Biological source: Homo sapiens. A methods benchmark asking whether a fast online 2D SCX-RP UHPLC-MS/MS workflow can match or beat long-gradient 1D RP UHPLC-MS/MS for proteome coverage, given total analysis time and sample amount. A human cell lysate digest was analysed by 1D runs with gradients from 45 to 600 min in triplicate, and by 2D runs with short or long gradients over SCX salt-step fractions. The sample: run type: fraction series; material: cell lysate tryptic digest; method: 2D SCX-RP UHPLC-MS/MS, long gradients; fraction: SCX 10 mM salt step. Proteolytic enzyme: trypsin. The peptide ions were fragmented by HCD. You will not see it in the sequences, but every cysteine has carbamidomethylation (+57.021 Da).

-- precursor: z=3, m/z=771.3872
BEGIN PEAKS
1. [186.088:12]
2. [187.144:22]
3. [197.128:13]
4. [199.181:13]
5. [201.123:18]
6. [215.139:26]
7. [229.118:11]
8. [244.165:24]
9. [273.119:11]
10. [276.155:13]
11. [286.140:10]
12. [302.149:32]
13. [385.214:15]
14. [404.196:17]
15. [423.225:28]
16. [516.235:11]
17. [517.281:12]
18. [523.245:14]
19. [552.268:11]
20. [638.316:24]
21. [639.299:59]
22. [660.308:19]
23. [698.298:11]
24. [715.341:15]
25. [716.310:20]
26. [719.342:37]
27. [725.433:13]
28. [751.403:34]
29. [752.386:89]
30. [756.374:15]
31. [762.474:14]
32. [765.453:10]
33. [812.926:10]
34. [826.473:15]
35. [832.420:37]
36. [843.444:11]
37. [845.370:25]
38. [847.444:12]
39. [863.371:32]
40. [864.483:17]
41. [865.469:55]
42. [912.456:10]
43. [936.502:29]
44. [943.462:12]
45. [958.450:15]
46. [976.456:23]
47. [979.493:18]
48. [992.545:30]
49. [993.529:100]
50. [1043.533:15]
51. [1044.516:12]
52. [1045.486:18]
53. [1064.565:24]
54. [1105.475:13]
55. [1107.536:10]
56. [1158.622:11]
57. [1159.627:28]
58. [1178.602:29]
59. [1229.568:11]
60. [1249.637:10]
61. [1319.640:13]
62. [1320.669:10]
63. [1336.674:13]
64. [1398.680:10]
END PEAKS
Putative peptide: LTADDEAFLSANAGAILSQ(deam)FEK 99%
Calculated monoisotopic mass: 2311.1220 Da; Intensity explained: 55%; Bond coverage: 16 of 21; Protein match: Protein LZIC (LZIC, Q8WZA0); Position in protein: 145-166; Precursor neutral mass: 2311.140 Da
What each peak is:
276.155 → y2
423.225 → y3
552.268 → y4
639.299 → y5
752.386 → y6
865.469 → y7
936.502 → y8
993.529 → y9
1064.565 → y10
1178.602 → y11
1249.637 → y12
1336.674 → y13
215.139 → b2
516.235 → b5
716.310 → b7
863.371 → b8
976.456 → b9
847.444 → y7-18
1319.640 → y13-17
197.128 → b2-18
698.298 → b7-18
845.370 → b8-18
958.450 → b9-18
1045.486 → b10-18
187.144 → a2
186.088 → int. AN
201.123 → int. LS
273.119 → int. SAN